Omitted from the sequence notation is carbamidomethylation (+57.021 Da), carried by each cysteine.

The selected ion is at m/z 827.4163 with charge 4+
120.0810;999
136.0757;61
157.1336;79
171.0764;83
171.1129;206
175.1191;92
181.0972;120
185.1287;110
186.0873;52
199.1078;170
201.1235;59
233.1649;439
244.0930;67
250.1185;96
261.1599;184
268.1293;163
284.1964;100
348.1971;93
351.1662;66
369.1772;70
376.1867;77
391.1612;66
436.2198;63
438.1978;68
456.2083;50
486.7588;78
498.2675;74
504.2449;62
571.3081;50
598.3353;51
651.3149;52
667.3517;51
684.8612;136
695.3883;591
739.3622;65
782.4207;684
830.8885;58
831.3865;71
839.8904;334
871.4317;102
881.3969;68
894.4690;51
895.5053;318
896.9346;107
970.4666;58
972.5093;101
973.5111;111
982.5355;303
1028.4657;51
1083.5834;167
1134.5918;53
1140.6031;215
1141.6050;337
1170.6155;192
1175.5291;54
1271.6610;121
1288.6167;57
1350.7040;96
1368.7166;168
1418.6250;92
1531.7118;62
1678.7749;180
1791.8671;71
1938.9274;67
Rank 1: LFDQFFGEHLLESDLFPTSTSLSPFYLR
Match probability: 99%
Runners-up: -
Molecular formula: C157H224N34O45
Monoisotopic mass: 3305.6285 Da
Explained intensity: 69%
Cleavages seen: 16 of 27
From protein: Alpha-crystallin B chain (CRYAB, P02511)
Taxon: Homo sapiens
Precursor neutral mass: 3305.636 Da
Peaks accounted for:
120.0810 imm F
136.0757 imm Y
171.1129 internal PT-CO
175.1191 y1
181.0972 internal PT-H2O
199.1078 internal PT
201.1235 internal SL
233.1649 a2
244.0930 internal DQ
261.1599 b2
348.1971 y5^2
376.1867 b3
391.1612 internal FDQ
504.2449 b4
598.3353 y4
651.3149 b5
684.8612 y12^2
695.3883 y5
782.4207 y6
830.8885 b14-H2O^2
831.3865 b14-H2O^2 isotope
839.8904 b14^2
895.5053 y7
982.5355 y8
1083.5834 y9
1170.6155 y10
1271.6610 y11
1350.7040 y12-H2O
1368.7166 y12
1678.7749 b14
1791.8671 b15
1938.9274 b16

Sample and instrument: The sample was prepared from Homo sapiens. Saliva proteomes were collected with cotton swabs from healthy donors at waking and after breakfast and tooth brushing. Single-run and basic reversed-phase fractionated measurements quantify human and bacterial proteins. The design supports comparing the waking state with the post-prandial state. The sample: material: saliva; clinical group: healthy; fraction: 4. Cleaved with trypsin. Spectra were acquired by HCD fragmentation.